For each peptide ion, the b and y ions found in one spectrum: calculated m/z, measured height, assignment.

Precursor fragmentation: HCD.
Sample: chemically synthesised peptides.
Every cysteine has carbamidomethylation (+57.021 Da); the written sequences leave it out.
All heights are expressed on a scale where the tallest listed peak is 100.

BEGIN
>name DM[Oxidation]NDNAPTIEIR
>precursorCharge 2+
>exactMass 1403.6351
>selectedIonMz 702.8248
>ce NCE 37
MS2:
> (175.119 25) y1
> (263.070 22) b2
> (288.203 44) y2
> (364.719 3) y6^2
> (377.113 6) b3
> (417.246 23) y3
> (492.139 6) b4
> (530.330 8) y4
> (606.182 1) b5
> (631.377 10) y5
> (677.220 4) b6
> (728.430 100) y6
> (799.467 24) y7
> (913.510 23) y8
> (1028.537 8) y9
> (1142.580 16) y10
END

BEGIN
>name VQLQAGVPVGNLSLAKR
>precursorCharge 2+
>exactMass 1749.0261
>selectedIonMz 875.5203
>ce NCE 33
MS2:
> (175.119 9) y1
> (228.134 38) b2
> (303.214 1) y2
> (341.218 10) b3
> (374.251 3) y3
> (469.277 6) b4
> (487.335 2) y4
> (527.822 6) y10^2
> (540.314 2) b5
> (574.367 3) y5
> (597.336 3) b6
> (687.451 1) y6
> (696.404 3) b7
> (801.494 1) y7
> (858.516 8) y8
> (957.584 2) y9
> (1054.637 100) y10
> (1153.705 5) y11
> (1210.727 22) y12
> (1281.764 20) y13
> (1409.822 6) y14
> (1522.906 6) y15
END

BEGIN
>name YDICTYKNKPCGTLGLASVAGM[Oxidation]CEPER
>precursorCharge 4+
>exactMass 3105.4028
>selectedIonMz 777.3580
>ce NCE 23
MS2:
> (175.119 8) y1
> (279.098 3) b2
> (304.162 2) y2
> (345.647 3) y5^2
> (392.182 3) b3
> (401.214 52) y3
> (419.165 14) y6^2
> (447.676 22) y7^2
> (483.194 41) y8^2
> (530.257 16) y4
> (532.729 11) y9^2
> (552.212 3) b4
> (576.245 6) y10^2
> (591.276 5) b15^3
> (611.763 2) y11^2
> (628.971 6) b16^3
> (652.650 9) b17^3
> (681.661 12) b18^3
> (690.288 36) y5
> (738.362 6) b20^3
> (757.370 6) b21^3
> (806.381 3) b22^3
> (816.323 3) b6
> (837.323 17) y6
> (857.900 3) b14^2
> (886.411 33) b15^2
> (894.344 100) y7
> (942.953 31) b16^2
> (943.445 30) y25^3
> (965.382 75) y8
> (978.471 27) b17^2
> (1021.987 48) b18^2
> (1064.450 6) y9
> (1071.522 17) b19^2
> (1107.040 9) b20^2
> (1135.551 8) b21^2
> (1151.482 5) y10
> (1186.556 2) b9
END

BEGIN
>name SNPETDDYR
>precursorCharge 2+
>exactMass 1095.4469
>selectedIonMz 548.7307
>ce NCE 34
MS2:
> (175.119 7) y1
> (202.082 32) b2
> (338.182 100) y2
> (448.193 85) y7^2
> (453.209 16) y3
> (568.236 10) y4
> (669.284 62) y5
> (798.326 37) y6
> (895.379 76) y7
END

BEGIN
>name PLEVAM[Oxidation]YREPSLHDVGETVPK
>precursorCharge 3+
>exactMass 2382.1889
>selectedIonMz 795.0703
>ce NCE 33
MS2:
> (147.113 16) y1
> (211.144 33) b2
> (244.166 100) y2
> (340.187 33) b3
> (343.234 5) y3
> (439.255 9) b4
> (444.282 4) y4
> (491.254 4) y9^2
> (630.346 5) y6
> (639.838 3) y12^2
> (657.328 2) b6
> (704.359 2) y13^2
> (729.414 6) y7
> (770.385 4) b13^2
> (827.898 19) b14^2
> (844.441 7) y8
> (863.942 4) y15^2
> (877.433 7) b15^2
> (905.943 7) b16^2
> (937.459 4) y16^2
> (970.465 8) b17^2
> (972.978 8) y17^2
> (976.492 2) b8
> (981.500 4) y9
> (1020.988 3) b18^2
> (1022.512 5) y18^2
> (1070.523 2) b19^2
> (1087.033 10) y19^2
> (1105.535 6) b9
> (1143.575 5) y20^2
> (1278.669 3) y12
> (1289.620 2) b11
> (1402.703 8) b12
> (1539.762 3) b13
END

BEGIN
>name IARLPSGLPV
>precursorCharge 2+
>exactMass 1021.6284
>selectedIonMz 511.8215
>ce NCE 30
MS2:
> (118.086 1) y1
> (215.139 100) y2
> (341.230 1) b3
> (348.214 2) b7^2
> (404.756 2) b8^2
> (453.282 2) b9^2
> (454.314 1) b4
> (695.420 9) b7
> (808.504 71) b8
END

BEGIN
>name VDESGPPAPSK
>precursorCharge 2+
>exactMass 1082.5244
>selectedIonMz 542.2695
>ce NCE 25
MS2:
> (147.113 12) y1
> (215.103 89) b2
> (234.145 4) y2
> (298.674 2) y6^2
> (327.184 2) y7^2
> (331.198 84) y3
> (344.145 38) b3
> (402.235 12) y4
> (431.177 20) b4
> (435.222 14) y9^2
> (488.199 16) b5
> (492.735 9) y10^2
> (499.287 13) y5
> (596.340 90) y6
> (653.362 90) y7
> (682.304 3) b7
> (740.394 100) y8
> (753.341 29) b8
> (869.436 93) y9
> (984.463 58) y10
END

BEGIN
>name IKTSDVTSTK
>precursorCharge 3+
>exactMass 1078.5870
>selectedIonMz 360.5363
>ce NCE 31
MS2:
> (147.113 34) y1
> (218.624 8) y4^2
> (242.186 16) b2
> (248.160 47) y2
> (273.150 11) b5^2
> (335.193 63) y3
> (343.234 4) b3
> (430.266 2) b4
> (436.240 100) y4
> (483.759 7) y9^2
> (535.309 13) y5
> (545.293 43) b5
> (644.361 5) b6
> (650.336 4) y6
> (737.368 7) y7
> (838.415 11) y8
END

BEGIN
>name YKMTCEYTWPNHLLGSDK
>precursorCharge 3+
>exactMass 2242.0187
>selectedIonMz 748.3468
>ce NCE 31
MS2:
> (147.113 15) y1
> (212.107 3) b3^2
> (260.142 2) y5^2
> (262.140 7) y2
> (292.166 32) b2
> (349.172 10) y3
> (385.214 4) y7^2
> (406.193 25) y4
> (423.206 16) b3
> (490.762 35) y9^2
> (519.277 27) y5
> (583.801 9) y10^2
> (632.361 22) y6
> (715.857 2) y12^2
> (769.420 16) y7
> (813.327 9) b6
> (860.393 7) y14^2
> (883.463 14) y8
> (910.917 11) y15^2
> (976.438 20) y16^2
> (980.516 100) y9
> (1077.438 16) b8
> (1166.595 17) y10
> (1267.643 11) y11
> (1430.706 6) y12
END

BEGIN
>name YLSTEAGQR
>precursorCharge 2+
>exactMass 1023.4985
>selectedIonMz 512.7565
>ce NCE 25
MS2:
> (175.119 1) y1
> (277.155 43) b2
> (360.199 7) y3
> (364.187 7) b3
> (374.683 3) y7^2
> (431.236 13) y4
> (560.279 9) y5
> (661.326 13) y6
> (748.358 100) y7
> (861.442 6) y8
END

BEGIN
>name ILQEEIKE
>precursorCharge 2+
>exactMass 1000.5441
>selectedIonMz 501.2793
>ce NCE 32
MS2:
> (148.060 15) y1
> (227.175 45) b2
> (276.155 81) y2
> (355.234 12) b3
> (388.195 9) y6^2
> (389.239 32) y3
> (444.737 15) y7^2
> (518.282 22) y4
> (613.319 16) b5
> (647.325 55) y5
> (775.383 100) y6
> (888.467 76) y7
END

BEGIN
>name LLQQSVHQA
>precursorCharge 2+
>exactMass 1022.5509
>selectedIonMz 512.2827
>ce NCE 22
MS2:
> (218.114 5) y2
> (227.175 52) b2
> (355.172 27) y3
> (355.234 27) b3
> (399.199 100) y7^2
> (454.241 12) y4
> (455.741 32) y8^2
> (467.759 12) b8^2
> (483.293 11) b4
> (541.273 35) y5
> (570.325 5) b5
> (669.331 52) y6
> (797.390 95) y7
> (806.452 6) b7
> (910.474 11) y8
END

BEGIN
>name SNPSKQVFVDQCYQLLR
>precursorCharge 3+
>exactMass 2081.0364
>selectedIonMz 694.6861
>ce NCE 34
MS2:
> (175.119 68) y1
> (202.082 75) b2
> (288.203 36) y2
> (299.135 4) b3
> (346.708 2) y5^2
> (371.198 5) b7^2
> (386.167 4) b4
> (401.287 44) y3
> (444.732 3) b8^2
> (514.262 6) b5
> (529.346 54) y4
> (642.321 23) b6
> (692.409 97) y5
> (741.389 32) b7
> (848.946 3) y13^2
> (852.440 100) y6
> (888.457 18) b8
> (892.462 4) y14^2
> (940.988 7) y15^2
> (980.498 64) y7
> (987.526 6) b9
> (1095.525 87) y8
> (1102.553 3) b10
> (1194.594 32) y9
> (1341.662 28) y10
> (1440.730 15) y11
> (1568.789 5) y12
END